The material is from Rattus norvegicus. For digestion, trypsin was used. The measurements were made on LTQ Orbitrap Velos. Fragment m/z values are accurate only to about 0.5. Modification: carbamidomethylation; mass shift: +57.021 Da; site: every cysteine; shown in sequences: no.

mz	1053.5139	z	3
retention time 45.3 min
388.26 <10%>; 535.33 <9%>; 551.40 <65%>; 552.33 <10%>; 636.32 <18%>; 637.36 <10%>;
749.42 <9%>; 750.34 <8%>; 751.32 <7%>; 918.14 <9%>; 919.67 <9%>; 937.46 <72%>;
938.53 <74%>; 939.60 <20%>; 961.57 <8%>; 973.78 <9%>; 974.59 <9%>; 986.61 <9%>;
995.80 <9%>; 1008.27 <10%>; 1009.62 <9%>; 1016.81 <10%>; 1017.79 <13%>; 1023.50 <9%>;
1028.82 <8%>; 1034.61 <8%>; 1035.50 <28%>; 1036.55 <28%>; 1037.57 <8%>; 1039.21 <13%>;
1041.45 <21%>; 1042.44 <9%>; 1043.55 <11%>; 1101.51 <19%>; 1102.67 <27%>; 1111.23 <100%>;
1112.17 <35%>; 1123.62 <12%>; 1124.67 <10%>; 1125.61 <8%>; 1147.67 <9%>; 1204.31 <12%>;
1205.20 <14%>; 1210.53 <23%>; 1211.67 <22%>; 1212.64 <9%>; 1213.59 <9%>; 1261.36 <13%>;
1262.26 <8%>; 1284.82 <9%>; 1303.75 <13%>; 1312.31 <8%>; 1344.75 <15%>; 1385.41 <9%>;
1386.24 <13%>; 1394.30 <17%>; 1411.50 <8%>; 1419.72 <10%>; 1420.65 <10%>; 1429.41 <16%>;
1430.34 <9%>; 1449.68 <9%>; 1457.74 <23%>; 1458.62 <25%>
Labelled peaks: y4 388.26, y5 535.33, b9²⁺ 551.40, y6 636.32, y7 749.42, b16²⁺ 918.14, y9 937.46, b8 986.61, y20²⁺ 1028.82, y10-H2O 1034.61, y10-NH3 1035.50, b9 1101.51, b20²⁺ 1111.23, y11 1123.62, y11 iso1 1124.67, b22²⁺ 1205.20, y12 1210.53, b24²⁺ 1312.31, y27²⁺ 1419.72, b26²⁺ 1429.41, b27²⁺ 1457.74
Matches:
1. RYRLPSNVDQSALSCSLSADGMLTFSGPK as its M+1 isotope [0.60]
2. RYRLPSNVDQ(deam)SALSCSLSADGMLTFSGPK [0.10]
3. RYRLPSN(deam)VDQSALSCSLSADGMLTFSGPK [0.05]
Observed mass: 3157.520 Da (M+1 peak)